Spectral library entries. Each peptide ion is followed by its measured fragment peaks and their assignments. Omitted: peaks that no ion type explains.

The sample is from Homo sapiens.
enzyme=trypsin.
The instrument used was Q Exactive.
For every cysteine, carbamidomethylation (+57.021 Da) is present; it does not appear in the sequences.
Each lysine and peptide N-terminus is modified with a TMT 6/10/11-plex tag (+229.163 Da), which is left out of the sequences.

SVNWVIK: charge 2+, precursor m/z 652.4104
987.613=6 y6
928.546=14 b6
888.552=16 y5
871.523=3 y5-NH3
815.461=41 b5
798.442=3 b5-NH3
787.465=11 a5
774.508=15 y4
716.393=50 b4
688.398=32 a4
643.899=10 prec-NH3^2+
643.411=2 prec-H2O^2+
588.428=27 y3
530.314=48 b3
502.318=7 a3
489.359=50 y2
416.270=25 b2
400.198=11 internal VNW
398.259=3 b2-H2O
388.275=17 a2
376.276=62 y1
317.202=49 b1
301.127=8 internal NW
289.207=18 a1
286.154=3 internal WV
273.134=5 internal NW-CO
258.159=1 internal WV-CO
230.170=100 whole tag
214.119=5 internal VN
159.092=8 W immonium
Estimated confidence: firm

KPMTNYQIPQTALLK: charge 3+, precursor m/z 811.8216
1321.739=11 b7
1293.743=14 a7
1193.679=16 b6
1165.682=31 a6
1030.616=47 b5
1002.622=15 a5
999.642=10 y7
916.572=19 b4
815.525=7 b3
774.531=11 y5
673.483=9 y4
602.446=8 y3
587.430=39 b1
559.435=12 a1
506.806=6 b5-H2O^2+
489.361=22 y2
408.263=4 b3^2+
398.204=6 internal PQTA
376.277=39 y1
327.167=10 internal PQT
309.156=5 internal PQT-H2O
294.217=5 b1^2+
230.170=100 whole tag
136.076=13 Y immonium
101.071=8 Q immonium
Estimated confidence: firm

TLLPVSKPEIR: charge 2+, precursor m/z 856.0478
1380.873=5 y10
1267.794=10 y9
1154.709=56 y8
1137.690=10 y8-NH3
958.591=7 y6
867.508=6 internal PVSKPE
847.541=8 prec-NH3^2+
641.417=13 internal PVSK
557.386=59 b3
529.392=15 a3
514.299=14 y4
444.302=100 b2
426.291=14 b2-H2O
416.308=25 a2
331.218=82 b1
303.223=20 a1
288.203=49 y2
230.170=90 whole tag
227.103=3 internal PE
175.119=29 y1
Estimated confidence: firm

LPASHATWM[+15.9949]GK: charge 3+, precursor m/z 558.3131
889.511=5 b7-H2O
874.499=6 y6-CH4SO
867.459=2 y5
806.472=7 b6
803.463=14 y5-CH4SO
735.435=22 b5
717.424=10 b5-H2O
707.440=23 a5
702.415=18 y4-CH4SO
598.377=81 b4
580.366=21 b4-H2O
570.382=13 a4
516.335=37 y3-CH4SO
511.345=26 b3
483.349=6 a3
464.226=2 internal PASHA
454.263=2 b7^2+
440.307=6 b2
433.297=31 y2
393.188=3 internal PASH
376.276=11 y1
343.254=47 b1
315.259=18 a1
296.136=2 internal ASH
288.134=2 internal TW
270.123=2 internal TW-H2O
260.139=4 internal TW-CO
256.130=2 internal PAS
230.170=54 whole tag
225.098=4 internal SH
209.103=5 internal HA
197.103=6 internal SH-CO
181.108=3 internal HA-CO
169.097=2 internal PA
159.091=14 W immonium
141.102=2 internal PA-CO
110.071=100 H immonium
Estimated confidence: firm